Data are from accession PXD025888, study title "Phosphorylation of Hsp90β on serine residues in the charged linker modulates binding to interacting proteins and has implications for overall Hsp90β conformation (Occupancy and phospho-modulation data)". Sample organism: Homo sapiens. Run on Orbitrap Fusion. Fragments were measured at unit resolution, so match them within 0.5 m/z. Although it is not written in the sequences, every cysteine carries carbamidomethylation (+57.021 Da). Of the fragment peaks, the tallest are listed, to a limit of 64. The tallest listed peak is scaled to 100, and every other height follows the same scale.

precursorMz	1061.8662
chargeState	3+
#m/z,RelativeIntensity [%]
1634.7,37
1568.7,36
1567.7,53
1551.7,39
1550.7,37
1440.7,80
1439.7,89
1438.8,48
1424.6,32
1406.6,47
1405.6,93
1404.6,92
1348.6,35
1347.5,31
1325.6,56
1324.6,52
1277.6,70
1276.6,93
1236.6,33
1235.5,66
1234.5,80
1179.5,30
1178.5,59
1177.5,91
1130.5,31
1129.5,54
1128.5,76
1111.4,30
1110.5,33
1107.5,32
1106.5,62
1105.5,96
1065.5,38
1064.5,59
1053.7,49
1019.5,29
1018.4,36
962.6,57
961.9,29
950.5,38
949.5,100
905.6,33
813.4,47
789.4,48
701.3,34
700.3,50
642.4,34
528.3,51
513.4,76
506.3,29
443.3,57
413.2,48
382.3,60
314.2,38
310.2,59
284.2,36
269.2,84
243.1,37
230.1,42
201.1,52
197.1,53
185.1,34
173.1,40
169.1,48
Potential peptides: unknown